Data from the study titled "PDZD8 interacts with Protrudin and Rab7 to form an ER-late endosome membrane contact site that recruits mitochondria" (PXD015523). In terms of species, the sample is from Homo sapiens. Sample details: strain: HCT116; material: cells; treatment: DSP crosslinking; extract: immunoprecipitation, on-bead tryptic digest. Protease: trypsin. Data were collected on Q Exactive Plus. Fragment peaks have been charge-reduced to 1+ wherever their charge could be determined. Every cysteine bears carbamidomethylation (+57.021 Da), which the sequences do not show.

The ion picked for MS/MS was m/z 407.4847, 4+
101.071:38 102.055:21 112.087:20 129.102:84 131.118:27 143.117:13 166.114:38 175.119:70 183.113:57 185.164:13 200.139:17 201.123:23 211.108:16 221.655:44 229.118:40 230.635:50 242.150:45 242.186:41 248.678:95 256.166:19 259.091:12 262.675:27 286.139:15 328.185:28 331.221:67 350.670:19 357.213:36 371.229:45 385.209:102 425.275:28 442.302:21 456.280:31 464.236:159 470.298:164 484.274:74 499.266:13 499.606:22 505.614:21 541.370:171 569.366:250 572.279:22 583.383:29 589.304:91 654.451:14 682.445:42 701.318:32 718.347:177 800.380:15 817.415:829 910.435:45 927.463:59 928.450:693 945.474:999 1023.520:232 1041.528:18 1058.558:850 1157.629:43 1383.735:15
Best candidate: LKEVVLQVEEERR
Estimated confidence: very high, 99%
Elemental formula: C70H123N21O23 | Calculated monoisotopic mass: 1625.9101 Da | Mass error: -0.2 ppm | Protein match: Myosin-14 (MYH14, Q7Z406) | Protein positions: 1868-1880 | Taxon: Homo sapiens
Matched peaks: y(7)+ (945.474), y(8)+ (1058.558), y(6)+ (817.415), y(7)-NH3+ (928.450), b(5)+ (569.366), y(5)+ (718.347), a(5)+ (541.370), b(4)+ (470.298), y(7)-H2O++ (464.236), y(4)+ (589.304), y(1)+ (175.119), y(2)+ (331.221), y(7)-H2O+ (927.463), y(3)++ (230.635), b(3)+ (371.229), int. LQ (242.150), y(9)+ (1157.629), b(6)+ (682.445), b(2)+ (242.186), int. EV (229.118), y(2)++ (166.114), Imm-Q (101.071), int. KEV (357.213), y(5)-NH3+ (701.318), int. KEVV (456.280), int. EVV (328.185), int. EV-CO (201.123), y(4)-NH3+ (572.279), Imm-E (102.055), a(4)+ (442.302), Imm-R-NH3 (112.087), y(5)-H2O++ (350.670), y(8)-NH3+ (1041.528), int. EV-H2O (211.108), a(6)+ (654.451), int. EE (259.091)